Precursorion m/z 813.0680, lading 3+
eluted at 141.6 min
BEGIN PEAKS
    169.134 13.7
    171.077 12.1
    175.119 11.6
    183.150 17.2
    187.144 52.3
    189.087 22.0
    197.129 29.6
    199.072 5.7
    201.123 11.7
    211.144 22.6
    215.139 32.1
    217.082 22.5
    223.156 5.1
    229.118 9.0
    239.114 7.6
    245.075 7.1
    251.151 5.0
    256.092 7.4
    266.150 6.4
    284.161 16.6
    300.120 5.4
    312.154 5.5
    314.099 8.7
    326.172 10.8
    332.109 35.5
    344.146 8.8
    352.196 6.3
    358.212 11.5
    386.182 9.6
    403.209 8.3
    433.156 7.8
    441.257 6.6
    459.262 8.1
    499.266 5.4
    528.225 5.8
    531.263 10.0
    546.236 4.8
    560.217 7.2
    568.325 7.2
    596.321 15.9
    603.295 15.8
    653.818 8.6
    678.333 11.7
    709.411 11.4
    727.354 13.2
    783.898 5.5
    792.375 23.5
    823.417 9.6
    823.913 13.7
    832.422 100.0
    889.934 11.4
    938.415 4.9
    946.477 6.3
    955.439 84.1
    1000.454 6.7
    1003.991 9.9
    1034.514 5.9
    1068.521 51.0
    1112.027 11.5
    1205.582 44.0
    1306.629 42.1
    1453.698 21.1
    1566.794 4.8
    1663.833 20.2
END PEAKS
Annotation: [(171.077, "int(TS-H2O)"), (175.119, "y(1)"), (183.150, "int(PL-CO)"), (187.144, "a(2)"), (189.087, "int(TS)"), (197.129, "b(2)-H2O"), (199.072, "int(SE-H2O)"), (201.123, "int(DL-CO)"), (211.144, "int(PL)"), (215.139, "b(2)"), (217.082, "int(SE)"), (223.156, "int(HI-CO)"), (229.118, "int(DL)"), (239.114, "int(TH)"), (245.075, "int(ED)"), (251.151, "int(HI)"), (284.161, "b(3)-H2O"), (314.099, "int(SED-H2O)"), (326.172, "int(LDP)"), (332.109, "int(SED)"), (344.146, "int(DLD)"), (352.196, "int(THI)"), (358.212, "int(PLF)"), (386.182, "y(3)-NH3"), (403.209, "y(3)"), (433.156, "int(TSED)"), (459.262, "int(PLFT)"), (499.266, "int(LFTH)"), (528.225, "b(5)-H2O"), (531.263, "y(4)"), (546.236, "b(5)"), (596.321, "int(PLFTH)"), (603.295, "y(9)++"), (653.818, "y(10)++"), (678.333, "y(5)"), (727.354, "y(11)++"), (783.898, "y(12)++"), (792.375, "y(6)"), (823.417, "b(14)++"), (823.913, "y(13)-NH3++"), (832.422, "y(13)++"), (889.934, "y(14)++"), (938.415, "y(7)-NH3"), (946.477, "y(15)++"), (955.439, "y(7)"), (1003.991, "y(16)++"), (1068.521, "y(8)"), (1112.027, "y(18)++"), (1205.582, "y(9)"), (1306.629, "y(10)"), (1453.698, "y(11)"), (1566.794, "y(12)"), (1663.833, "y(13)")]
Likeliest peptide: LTSEDLDPLFTHIYNFQNNR
Confidence: very high, 99%
Mods: none | Elemental formula: C109H161N29O35 | Calculated mass: 2436.1710 Da | Bond coverage: 16 of 19 | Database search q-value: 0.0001 | Protein: Acyl-CoA dehydrogenase family member 11 (acds-10, O01590) | Residues: 57-76 | Species: Caenorhabditis elegans

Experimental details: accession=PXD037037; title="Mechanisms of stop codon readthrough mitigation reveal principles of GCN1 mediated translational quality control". Organisms in this study: Caenorhabditis elegans and Homo sapiens. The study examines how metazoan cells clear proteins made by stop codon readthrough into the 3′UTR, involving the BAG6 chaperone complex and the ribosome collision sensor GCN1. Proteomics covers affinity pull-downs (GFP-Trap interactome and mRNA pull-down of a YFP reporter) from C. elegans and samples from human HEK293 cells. Protein digestion was performed with trypsin. Instrument: Q Exactive HF; fragmentation: HCD.